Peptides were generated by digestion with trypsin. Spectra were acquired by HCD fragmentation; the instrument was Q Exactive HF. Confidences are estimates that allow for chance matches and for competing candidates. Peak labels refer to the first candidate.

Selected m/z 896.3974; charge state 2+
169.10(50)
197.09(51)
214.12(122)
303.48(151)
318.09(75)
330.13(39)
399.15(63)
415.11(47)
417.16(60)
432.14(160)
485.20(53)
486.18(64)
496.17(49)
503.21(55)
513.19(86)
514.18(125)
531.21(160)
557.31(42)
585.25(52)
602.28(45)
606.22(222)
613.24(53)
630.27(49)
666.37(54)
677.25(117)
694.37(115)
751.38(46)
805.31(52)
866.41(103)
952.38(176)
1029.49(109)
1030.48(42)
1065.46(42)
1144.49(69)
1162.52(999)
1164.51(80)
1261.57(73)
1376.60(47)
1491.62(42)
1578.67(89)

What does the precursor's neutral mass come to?
The calculation (m/z − 1.00728) × 2 returns 1790.780 Da.

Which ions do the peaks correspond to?
1162.52 -> y10 | 606.22 -> y5 | 952.38 -> y8 | 432.14 -> internal-NSDD | 531.21 -> b5 | 514.18 -> b5-NH3 | 214.12 -> b2 | 677.25 -> y6 | 694.37 -> internal-PIFQAH | 1578.67 -> y14 | 513.19 -> b5-H2O | 318.09 -> internal-SDD | 1261.57 -> y11 | 1144.49 -> y10-H2O | 399.15 -> b4-NH3 | 417.16 -> internal-SDDV | 503.21 -> a5 | 613.24 -> b6-NH3 | 805.31 -> y7 | 197.09 -> b2-NH3 | 630.27 -> b6 | 1376.60 -> y12 | 602.28 -> a6 | 1065.46 -> y9 | 1491.62 -> y13 | 330.13 -> internal-DDV

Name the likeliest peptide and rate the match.
VNSDDVPIFQAHGDYD
P(correct): 0.98

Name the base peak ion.
The peak at m/z 1162.52 is y10: the last 10 residues (PIFQAHGDYD), charge 1+.

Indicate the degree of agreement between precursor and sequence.
The m/z should be 896.3947 in theory, so the error is +3.1 ppm.

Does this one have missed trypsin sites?
No missed cleavages.

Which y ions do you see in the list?
y5, y6, y7, y8, y9, y10, y11, y12, y13 and y14.